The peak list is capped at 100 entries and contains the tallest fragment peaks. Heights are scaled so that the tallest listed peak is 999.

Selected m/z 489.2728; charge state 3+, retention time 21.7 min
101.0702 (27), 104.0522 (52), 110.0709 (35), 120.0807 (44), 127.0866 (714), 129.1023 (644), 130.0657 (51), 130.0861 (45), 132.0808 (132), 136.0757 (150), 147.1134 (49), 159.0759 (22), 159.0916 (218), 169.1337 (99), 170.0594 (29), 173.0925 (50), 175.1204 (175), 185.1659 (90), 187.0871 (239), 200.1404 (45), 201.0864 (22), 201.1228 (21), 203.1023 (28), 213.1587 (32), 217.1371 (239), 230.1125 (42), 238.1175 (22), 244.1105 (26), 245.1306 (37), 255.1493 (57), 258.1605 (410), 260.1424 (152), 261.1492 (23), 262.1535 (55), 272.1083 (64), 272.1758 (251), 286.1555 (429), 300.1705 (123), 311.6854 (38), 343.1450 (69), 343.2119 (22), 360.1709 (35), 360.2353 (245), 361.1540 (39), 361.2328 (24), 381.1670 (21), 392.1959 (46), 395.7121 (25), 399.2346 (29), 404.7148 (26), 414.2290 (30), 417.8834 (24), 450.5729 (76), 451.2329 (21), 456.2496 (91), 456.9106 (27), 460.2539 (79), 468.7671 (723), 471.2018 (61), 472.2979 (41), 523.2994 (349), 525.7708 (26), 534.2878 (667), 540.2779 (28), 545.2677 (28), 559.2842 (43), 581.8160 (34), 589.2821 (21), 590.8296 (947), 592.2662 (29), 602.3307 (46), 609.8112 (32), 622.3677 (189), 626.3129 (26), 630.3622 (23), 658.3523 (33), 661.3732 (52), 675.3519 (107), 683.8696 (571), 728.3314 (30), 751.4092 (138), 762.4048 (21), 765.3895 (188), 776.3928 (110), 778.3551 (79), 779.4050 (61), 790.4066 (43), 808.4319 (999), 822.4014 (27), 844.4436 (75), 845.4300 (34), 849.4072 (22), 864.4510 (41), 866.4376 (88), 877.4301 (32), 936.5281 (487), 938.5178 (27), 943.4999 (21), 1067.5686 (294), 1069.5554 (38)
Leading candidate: VWIMKGEVYGKR
How sure: 99%
Not ruled out: none
Calculated monoisotopic mass: 1464.7911 Da | Mass error: +3.7 ppm | Matched intensity: 65% | Protein match: Small ribosomal subunit protein uS3 (rpsC, F0REZ8) | Residues: 199-210 | Taxon: Cellulophaga lytica
Assigned peaks: y(1) at 175.1204, y(3) at 360.2353, y(4) at 523.2994, y(4)(2+) at 262.1535, y(5) at 622.3677, y(5)(2+) at 311.6854, y(6) at 751.4092, y(7) at 808.4319, y(8) at 936.5281, y(8)(2+) at 468.7671, y(9) at 1067.5686, y(9)(2+) at 534.2878, y(10)(2+) at 590.8296, y(11)(2+) at 683.8696, y(11)(3+) at 456.2496, b(2) at 286.1555, b(7) at 844.4436, b(8) at 943.4999, y(3)-NH3 at 343.2119, y(7)-H2O(2+) at 395.7121, y(8)-NH3(2+) at 460.2539, y(9)-NH3(2+) at 525.7708, y(11)-NH3(2+) at 675.3519, a(2) at 258.1605, internal IM-CO at 217.1371, internal IM at 245.1306, internal MK at 260.1424, internal WI-CO at 272.1758, internal WI at 300.1705, immonium M at 104.0522, immonium Y at 136.0757, immonium W at 159.0916

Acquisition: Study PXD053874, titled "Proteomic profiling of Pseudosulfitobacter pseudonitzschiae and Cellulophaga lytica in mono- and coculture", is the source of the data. The study covers Cellulophaga lytica and Pseudosulfitobacter pseudonitzschiae. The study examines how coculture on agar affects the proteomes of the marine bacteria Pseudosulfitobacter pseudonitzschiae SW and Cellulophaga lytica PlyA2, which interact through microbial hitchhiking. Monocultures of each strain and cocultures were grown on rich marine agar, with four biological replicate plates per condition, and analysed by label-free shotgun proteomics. Sample conditions: material: cells from agar colonies; medium: RMAR agar (1.2% agar). Protease used: trypsin. Setup: Orbitrap Exploris 480, HCD.